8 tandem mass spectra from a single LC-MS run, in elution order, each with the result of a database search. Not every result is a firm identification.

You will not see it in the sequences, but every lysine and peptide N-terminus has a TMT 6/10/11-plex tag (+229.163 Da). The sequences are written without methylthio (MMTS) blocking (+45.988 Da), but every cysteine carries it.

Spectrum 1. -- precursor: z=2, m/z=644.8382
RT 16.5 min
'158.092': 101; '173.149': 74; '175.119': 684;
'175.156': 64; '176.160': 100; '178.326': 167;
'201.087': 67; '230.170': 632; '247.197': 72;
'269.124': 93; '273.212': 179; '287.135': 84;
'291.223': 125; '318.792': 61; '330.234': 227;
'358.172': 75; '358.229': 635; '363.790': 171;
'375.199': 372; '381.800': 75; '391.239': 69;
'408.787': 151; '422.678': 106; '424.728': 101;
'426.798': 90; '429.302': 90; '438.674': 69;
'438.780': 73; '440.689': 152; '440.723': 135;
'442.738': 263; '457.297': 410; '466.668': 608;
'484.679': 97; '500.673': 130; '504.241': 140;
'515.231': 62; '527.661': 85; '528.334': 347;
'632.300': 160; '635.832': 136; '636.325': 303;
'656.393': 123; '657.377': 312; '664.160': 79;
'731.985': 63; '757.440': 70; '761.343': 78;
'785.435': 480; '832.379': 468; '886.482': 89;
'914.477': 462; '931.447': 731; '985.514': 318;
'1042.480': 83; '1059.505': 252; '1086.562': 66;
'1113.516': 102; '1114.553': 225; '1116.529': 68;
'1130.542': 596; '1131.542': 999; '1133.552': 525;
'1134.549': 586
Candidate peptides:
1) QVAQ(deam)QEAER - 90%
2) QVAQQ(deam)EAER - 10%
Too few site-determining ions to place the modification firmly.
Calculated mass: 1287.6622 Da
Matched intensity: 53%
What each peak is for the first candidate: 158.09 (y1-NH3), 175.12 (y1), 201.09 (int. AQ(deam)), 230.17 (whole tag), 287.14 (y2-NH3), 330.23 (a1), 358.17 (y3-NH3), 358.23 (b1), 375.20 (y3), 429.30 (a2), 457.30 (b2), 504.24 (y4), 528.33 (b3), 632.30 (y5), 635.83 (precursor-H2O^2), 636.33 (precursor-NH3^2), 657.38 (b4), 757.44 (a5), 761.34 (y6), 785.44 (b5), 832.38 (y7), 886.48 (a6), 914.48 (b6), 931.45 (y8), 985.51 (b7), 1086.56 (a8), 1114.55 (b8)

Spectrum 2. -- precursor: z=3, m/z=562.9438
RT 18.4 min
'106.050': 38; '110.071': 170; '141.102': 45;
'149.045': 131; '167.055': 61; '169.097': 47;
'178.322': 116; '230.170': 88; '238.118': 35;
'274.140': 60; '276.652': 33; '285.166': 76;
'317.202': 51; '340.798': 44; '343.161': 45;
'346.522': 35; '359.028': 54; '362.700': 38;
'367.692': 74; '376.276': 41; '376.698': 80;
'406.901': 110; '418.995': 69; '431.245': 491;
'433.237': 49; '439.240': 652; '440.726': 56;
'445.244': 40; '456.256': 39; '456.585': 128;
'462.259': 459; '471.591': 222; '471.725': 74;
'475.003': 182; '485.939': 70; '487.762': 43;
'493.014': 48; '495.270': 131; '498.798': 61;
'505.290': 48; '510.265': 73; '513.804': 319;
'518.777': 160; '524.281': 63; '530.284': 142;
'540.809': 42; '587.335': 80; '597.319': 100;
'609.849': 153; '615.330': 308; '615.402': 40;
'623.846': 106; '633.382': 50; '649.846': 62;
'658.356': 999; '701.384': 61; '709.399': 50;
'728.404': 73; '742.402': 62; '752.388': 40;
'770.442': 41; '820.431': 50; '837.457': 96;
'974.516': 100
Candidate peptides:
1) SNPSHQRPLS(ph)PAS - 99%
Calculated mass: 1685.8089 Da
Matched intensity: 48%
Specificity: one end was not made by the enzyme
What each peak is: 106.05 (y1), 110.07 (Imm-H), 141.10 (int. PA-CO), 169.10 (int. PA), 230.17 (whole tag), 274.14 (y3), 285.17 (int. QR), 317.20 (b1), 343.16 (y4-H3PO4), 367.69 (b5-H2O^2), 376.70 (b5^2), 431.25 (b2), 440.73 (b6^2), 487.76 (y9-H3PO4^2), 510.27 (b7-NH3^2), 518.78 (b7^2), 530.28 (precursor-H3PO4^3), 587.34 (a4), 597.32 (b4-H2O), 615.33 (b4), 623.85 (b9^2), 658.36 (b10-H3PO4^2), 709.40 (y7-H3PO4), 742.40 (b12-H3PO4^2), 752.39 (b5), 837.46 (y8-H3PO4), 974.52 (y9-H3PO4)

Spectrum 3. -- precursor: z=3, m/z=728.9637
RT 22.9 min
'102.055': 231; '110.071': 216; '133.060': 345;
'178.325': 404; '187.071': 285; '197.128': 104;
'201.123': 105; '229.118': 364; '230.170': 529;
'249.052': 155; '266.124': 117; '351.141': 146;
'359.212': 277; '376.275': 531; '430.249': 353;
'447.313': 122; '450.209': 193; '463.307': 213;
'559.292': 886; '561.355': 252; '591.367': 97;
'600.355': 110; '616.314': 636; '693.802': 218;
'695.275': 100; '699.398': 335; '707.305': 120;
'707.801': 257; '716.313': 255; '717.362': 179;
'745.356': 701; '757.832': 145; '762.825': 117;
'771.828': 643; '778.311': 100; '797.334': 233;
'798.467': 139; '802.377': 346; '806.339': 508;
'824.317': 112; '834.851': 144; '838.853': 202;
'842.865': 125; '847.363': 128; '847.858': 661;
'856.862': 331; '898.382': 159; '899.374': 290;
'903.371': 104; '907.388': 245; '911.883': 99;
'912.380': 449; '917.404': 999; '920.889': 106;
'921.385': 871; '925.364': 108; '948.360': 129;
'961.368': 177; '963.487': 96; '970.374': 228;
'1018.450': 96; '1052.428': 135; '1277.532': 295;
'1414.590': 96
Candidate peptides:
1) EAEGEGNTGSDHQS(ph)TELD - 45%
2) EAEGEGNTGSDHQST(ph)ELD - 25%
3) EAEGEGNT(ph)GSDHQSTELD - 10%
4) EAEGEGNTGS(ph)DHQSTELD - 10%
Too few site-determining ions to place the modification firmly.
What each peak is for the first candidate: 102.06 (Imm-E), 110.07 (Imm-H), 229.12 (y2-H2O), 230.17 (whole tag), 359.21 (b1), 430.25 (b2), 559.29 (b3), 616.31 (b4), 707.31 (b12^2), 717.36 (a5), 745.36 (b5), 762.83 (b13-NH3^2), 802.38 (b6), 920.89 (b16-H3PO4^2), 961.37 (b16-NH3^2)

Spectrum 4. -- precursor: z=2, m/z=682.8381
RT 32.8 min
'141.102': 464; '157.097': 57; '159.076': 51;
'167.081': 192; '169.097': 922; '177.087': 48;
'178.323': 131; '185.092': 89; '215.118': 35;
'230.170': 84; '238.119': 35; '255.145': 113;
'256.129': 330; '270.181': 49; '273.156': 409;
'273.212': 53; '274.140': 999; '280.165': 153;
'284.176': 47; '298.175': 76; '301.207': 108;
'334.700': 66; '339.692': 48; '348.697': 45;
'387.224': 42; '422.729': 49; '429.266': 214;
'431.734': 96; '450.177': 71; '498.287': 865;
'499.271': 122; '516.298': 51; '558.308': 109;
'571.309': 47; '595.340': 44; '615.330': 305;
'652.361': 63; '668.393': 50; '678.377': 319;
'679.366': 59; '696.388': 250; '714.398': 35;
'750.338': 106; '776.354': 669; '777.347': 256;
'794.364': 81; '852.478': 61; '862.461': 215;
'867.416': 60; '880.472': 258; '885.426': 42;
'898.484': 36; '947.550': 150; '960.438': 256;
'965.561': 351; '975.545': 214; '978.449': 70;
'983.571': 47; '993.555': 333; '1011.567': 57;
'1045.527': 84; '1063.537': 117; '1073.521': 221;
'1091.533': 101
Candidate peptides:
1) AQS(ph)PTPSLPAS - 85%
2) AQSPT(ph)PSLPAS - 15%
Too few site-determining ions to place the modification firmly.
Calculated mass: 1363.6588 Da
Matched intensity: 64%
Specificity: one end was not made by the enzyme
What each peak is for the first candidate: 141.10 (int. PA-CO), 157.10 (int. PS-CO), 159.08 (y2-H2O), 167.08 (int. PS-H2O), 169.10 (int. PA), 177.09 (y2), 185.09 (int. PS), 230.17 (whole tag), 256.13 (y3-H2O), 273.21 (a1), 274.14 (y3), 280.17 (int. PSL-H2O), 298.18 (int. PSL), 301.21 (b1), 387.22 (y4), 429.27 (b2), 498.29 (b3-H3PO4), 571.31 (y6), 595.34 (b4-H3PO4), 696.39 (b5-H3PO4), 776.35 (b5-H2O), 794.36 (b5), 880.47 (b7-H3PO4), 960.44 (b7-H2O), 978.45 (b7), 993.56 (b8-H3PO4), 1063.54 (a8), 1073.52 (b8-H2O), 1091.53 (b8)

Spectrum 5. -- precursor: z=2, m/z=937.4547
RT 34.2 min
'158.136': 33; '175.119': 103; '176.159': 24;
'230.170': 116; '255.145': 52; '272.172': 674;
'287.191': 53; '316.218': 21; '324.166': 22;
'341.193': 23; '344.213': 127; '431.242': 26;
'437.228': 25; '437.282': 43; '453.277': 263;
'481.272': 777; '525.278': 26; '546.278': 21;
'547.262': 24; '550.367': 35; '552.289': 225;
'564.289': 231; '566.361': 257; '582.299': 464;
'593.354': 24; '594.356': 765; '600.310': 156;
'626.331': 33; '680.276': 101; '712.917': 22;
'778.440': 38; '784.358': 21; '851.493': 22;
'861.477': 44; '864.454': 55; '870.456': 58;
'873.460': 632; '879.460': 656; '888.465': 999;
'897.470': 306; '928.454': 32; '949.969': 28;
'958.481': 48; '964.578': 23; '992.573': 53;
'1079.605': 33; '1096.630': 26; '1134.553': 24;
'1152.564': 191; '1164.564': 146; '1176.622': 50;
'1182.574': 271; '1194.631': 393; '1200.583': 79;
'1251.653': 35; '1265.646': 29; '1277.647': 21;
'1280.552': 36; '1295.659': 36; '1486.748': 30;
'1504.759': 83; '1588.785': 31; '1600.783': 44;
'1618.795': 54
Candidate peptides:
1) GGHLPSTLSDGPSS(ph)PR - 98%
Calculated mass: 1872.8934 Da
Matched intensity: 64%
Specificity: one end was not made by the enzyme
What each peak is: 175.12 (y1), 230.17 (whole tag), 255.15 (y2-NH3), 272.17 (y2), 287.19 (b1), 316.22 (a2), 341.19 (y3-H3PO4), 344.21 (b2), 453.28 (a3), 481.27 (b3), 525.28 (y5-H3PO4), 566.36 (a4), 582.30 (y6-H3PO4), 594.36 (b4), 626.33 (b11^2), 680.28 (y6), 778.44 (b6), 784.36 (y8-H3PO4), 861.48 (b7-H2O), 888.47 (precursor-H3PO4^2), 928.45 (precursor-H2O^2), 964.58 (a8), 992.57 (b8), 1079.61 (b9), 1176.62 (b10-H2O), 1182.57 (y12-H3PO4), 1194.63 (b10), 1251.65 (b11), 1280.55 (y12), 1295.66 (y13-H3PO4), 1504.76 (b14-H3PO4)

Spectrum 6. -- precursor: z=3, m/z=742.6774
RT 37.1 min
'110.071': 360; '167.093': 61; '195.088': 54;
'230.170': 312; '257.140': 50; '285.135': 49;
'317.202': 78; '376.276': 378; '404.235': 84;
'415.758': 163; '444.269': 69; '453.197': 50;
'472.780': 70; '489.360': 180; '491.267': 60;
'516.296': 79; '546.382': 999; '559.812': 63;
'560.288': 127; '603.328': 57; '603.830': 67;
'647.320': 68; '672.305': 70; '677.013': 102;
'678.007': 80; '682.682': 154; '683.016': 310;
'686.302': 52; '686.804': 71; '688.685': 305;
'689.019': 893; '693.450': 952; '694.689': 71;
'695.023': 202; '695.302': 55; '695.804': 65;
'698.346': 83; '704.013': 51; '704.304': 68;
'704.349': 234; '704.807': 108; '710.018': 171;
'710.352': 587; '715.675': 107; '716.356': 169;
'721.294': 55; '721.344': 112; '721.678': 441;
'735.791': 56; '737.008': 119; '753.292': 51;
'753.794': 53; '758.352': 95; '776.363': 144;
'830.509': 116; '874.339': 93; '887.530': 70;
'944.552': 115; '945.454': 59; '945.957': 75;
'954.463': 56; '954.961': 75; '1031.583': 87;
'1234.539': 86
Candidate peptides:
1) SSSS(ph)SEM(ox)SSSGGHFGLK - 65%
2) SSSSS(ph)EM(ox)SSSGGHFGLK - 25%
Too few site-determining ions to place the modification firmly.
What each peak is for the first candidate: 110.07 (Imm-H), 167.09 (int. GH-CO), 195.09 (int. GH), 230.17 (whole tag), 257.14 (int. HF-CO), 285.14 (int. HF), 317.20 (b1), 376.28 (y1), 404.24 (b2), 415.76 (y5^2), 444.27 (y6^2), 472.78 (y7^2), 489.36 (y2), 491.27 (b3), 516.30 (y8^2), 546.38 (y3), 559.81 (y9^2), 560.29 (b4-H3PO4), 603.33 (y10^2), 603.83 (y10^2 M+1), 647.32 (b5-H3PO4), 693.45 (y4), 710.02 (precursor-H3PO4^3), 721.34 (precursor-CH4SO^3), 737.01 (precursor-NH3^3), 776.36 (b6-H3PO4), 830.51 (y5), 874.34 (b6), 887.53 (y6), 944.55 (y7), 1031.58 (y8)

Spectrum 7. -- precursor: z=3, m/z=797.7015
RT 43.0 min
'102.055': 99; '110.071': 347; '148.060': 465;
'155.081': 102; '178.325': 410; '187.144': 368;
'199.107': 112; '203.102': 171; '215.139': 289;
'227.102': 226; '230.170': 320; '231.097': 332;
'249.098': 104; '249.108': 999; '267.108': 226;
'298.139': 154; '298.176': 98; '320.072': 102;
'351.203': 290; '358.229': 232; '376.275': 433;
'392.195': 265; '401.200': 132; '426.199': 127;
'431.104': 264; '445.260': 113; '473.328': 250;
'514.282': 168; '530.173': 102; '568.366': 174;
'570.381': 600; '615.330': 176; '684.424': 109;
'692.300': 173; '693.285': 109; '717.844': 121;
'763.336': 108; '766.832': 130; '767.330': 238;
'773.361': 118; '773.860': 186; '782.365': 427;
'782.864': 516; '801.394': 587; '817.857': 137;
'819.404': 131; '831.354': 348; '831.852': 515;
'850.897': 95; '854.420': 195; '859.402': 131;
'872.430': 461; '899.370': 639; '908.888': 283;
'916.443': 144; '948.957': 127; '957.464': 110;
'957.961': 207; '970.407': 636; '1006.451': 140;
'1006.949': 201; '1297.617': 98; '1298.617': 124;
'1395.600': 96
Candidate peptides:
1) QSS(ph)TADAPEAQHEPGITITE - 80%
2) QSST(ph)ADAPEAQHEPGITITE - 15%
3) QS(ph)STADAPEAQHEPGITITE - 5%
Too few site-determining ions to place the modification firmly.
What each peak is for the first candidate: 102.06 (Imm-E), 110.07 (Imm-H), 148.06 (y1), 155.08 (int. PG), 187.14 (int. IT-CO), 199.11 (int. PE-CO), 215.14 (int. IT), 227.10 (int. PE), 230.17 (whole tag), 231.10 (y2-H2O), 249.10 (int. HE-H2O), 249.11 (y2), 267.11 (int. HE), 298.14 (int. APE), 358.23 (b1), 426.20 (int. PEAQ), 445.26 (b2), 514.28 (b3-H3PO4), 615.33 (b4-H3PO4), 692.30 (int. PEAQHE), 717.84 (b12-H3PO4^2), 766.83 (b12^2), 767.33 (b12^2 M+1), 782.37 (b13-H3PO4^2), 782.86 (b13-H3PO4^2 M+1), 801.39 (b6-H3PO4), 831.35 (b13^2), 831.85 (b13^2 M+1), 859.40 (b15-H3PO4^2), 872.43 (b7-H3PO4), 899.37 (b6), 970.41 (b7), 1006.45 (b17-H2O^2), 1006.95 (b17-NH3^2), 1297.62 (b11-H3PO4), 1298.62 (b11-H3PO4 M+1), 1395.60 (b11)

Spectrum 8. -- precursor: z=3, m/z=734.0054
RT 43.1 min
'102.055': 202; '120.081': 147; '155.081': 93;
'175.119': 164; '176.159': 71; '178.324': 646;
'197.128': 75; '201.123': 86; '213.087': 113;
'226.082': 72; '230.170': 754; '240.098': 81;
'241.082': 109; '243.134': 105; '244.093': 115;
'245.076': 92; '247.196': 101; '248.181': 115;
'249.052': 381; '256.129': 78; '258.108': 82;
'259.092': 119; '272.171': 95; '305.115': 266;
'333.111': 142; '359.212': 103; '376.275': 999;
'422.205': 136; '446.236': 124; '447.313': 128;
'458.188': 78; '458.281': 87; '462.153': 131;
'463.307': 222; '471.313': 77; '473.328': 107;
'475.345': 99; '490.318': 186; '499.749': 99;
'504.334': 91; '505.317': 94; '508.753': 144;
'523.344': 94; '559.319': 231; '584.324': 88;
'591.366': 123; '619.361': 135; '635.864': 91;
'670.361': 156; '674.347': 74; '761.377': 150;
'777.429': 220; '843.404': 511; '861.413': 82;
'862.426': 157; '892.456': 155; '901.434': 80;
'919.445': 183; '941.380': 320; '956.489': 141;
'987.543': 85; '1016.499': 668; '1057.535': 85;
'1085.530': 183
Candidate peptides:
1) EVGSGS(ph)N(deam)LEPGTSDLSSPR via the M+1 peak - 90%
Calculated mass: 2197.9943 Da
Matched intensity: 42%
What each peak is: 102.06 (Imm-E), 175.12 (y1), 230.17 (whole tag), 256.13 (int. PGT), 272.17 (y2), 359.21 (b1), 446.24 (y4), 458.19 (int. PGTSD), 458.28 (b2), 499.75 (y10-H2O^2), 508.75 (y10^2), 559.32 (y5), 584.32 (b4-H2O), 674.35 (y6), 761.38 (y7), 843.40 (b7-H3PO4), 862.43 (y8), 901.43 (y9-H2O), 919.45 (y9), 941.38 (b7), 956.49 (b8-H3PO4), 1016.50 (y10), 1085.53 (b9-H3PO4)

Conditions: The origin of the sample is Mus musculus. Tissue proteins extracted, trypsin digested, TMT 10-plex labeled and pooled; acetyl-lysine immunoaffinity enrichment, then TiO2 phosphopeptide enrichment of flow-through; 2D nanoLC-MS/MS on Dionex UltiMate 3000 with Orbitrap Fusion Lumos, MS2 quantification. Recorded for this sample: strain: C57BL/6J; material: quadriceps muscle; extract: TiO2 phosphopeptide enrichment (acetyl-lysine flow-through); sex: male; mixed groups: young, aged, aged + Corylin, pooled reference. Protease for the digest: trypsin. The mass spectrometer was Orbitrap Fusion Lumos.